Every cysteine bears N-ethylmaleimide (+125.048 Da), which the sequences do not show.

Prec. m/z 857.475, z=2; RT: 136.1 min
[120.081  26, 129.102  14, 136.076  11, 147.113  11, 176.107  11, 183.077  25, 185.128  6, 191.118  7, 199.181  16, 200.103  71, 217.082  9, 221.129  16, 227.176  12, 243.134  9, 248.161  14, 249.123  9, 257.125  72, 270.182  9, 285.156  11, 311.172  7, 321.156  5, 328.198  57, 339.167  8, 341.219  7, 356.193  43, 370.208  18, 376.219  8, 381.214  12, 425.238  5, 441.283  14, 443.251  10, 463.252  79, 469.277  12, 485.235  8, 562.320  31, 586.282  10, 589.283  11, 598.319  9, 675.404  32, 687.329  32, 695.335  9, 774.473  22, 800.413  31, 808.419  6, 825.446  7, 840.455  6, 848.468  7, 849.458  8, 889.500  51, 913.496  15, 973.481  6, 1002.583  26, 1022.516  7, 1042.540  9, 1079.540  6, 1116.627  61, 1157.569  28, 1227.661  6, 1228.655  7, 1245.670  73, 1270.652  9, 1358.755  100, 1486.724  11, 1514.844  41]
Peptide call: AQGVLENLDVLVSQTK [0.99]
Modifications: none; Chemical formula: C74H128N20O26; Calculated mass: 1712.9309 Da; Bond coverage: 14 of 15; Source protein: Signal recognition particle subunit SRP68 (Srp68, Q9VSS2); Position in protein: 243-258; Organism: Drosophila melanogaster; Neutral mass: 1712.935 Da; Stretches of unproven order: A1-Q2
Ions assigned:
[120.081  26 (?), 129.102  14 (y1-18), 136.076  11 (?), 147.113  11 (y1), 176.107  11 (?), 183.077  25 (b2-17), 185.128  6 (?), 191.118  7 (?), 199.181  16 (?), 200.103  71 (b2), 217.082  9 (?), 221.129  16 (?), 227.176  12 (?), 243.134  9 (int(LE)), 248.161  14 (y2), 249.123  9 (?), 257.125  72 (b3), 270.182  9 (int(GVL)), 285.156  11 (int(QGV)), 311.172  7 (?), 321.156  5 (?), 328.198  57 (a4), 339.167  8 (b4-17), 341.219  7 (?), 356.193  43 (b4), 370.208  18 (?), 376.219  8 (y3), 381.214  12 (?), 425.238  5 (?), 441.283  14 (a5), 443.251  10 (?), 463.252  79 (y4), 469.277  12 (b5), 485.235  8 (?), 562.320  31 (y5), 586.282  10 (?), 589.283  11 (?), 598.319  9 (b6), 675.404  32 (y6), 687.329  32 (?), 695.335  9 (b7-17), 774.473  22 (y7), 800.413  31 (?), 808.419  6 (b8-17), 825.446  7 (b8), 840.455  6 (?), 848.468  7 (precursor-18^2), 849.458  8 (?), 889.500  51 (y8), 913.496  15 (?), 973.481  6 (?), 1002.583  26 (y9), 1022.516  7 (b10-17), 1042.540  9 (?), 1079.540  6 (?), 1116.627  61 (y10), 1157.569  28 (?), 1227.661  6 (y11-18), 1228.655  7 (y11-18+i), 1245.670  73 (y11), 1270.652  9 (?), 1358.755  100 (y12), 1486.724  11 (?), 1514.844  41 (y14)]

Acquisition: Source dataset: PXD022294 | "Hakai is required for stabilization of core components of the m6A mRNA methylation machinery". The sample comes from Drosophila melanogaster. Recorded for this sample: strain: S2R+; material: cells; silac mix: Hakai knockdown (heavy) vs lacZ control knockdown (light), forward. The protease used was trypsin. Measured on Q Exactive Plus (HCD).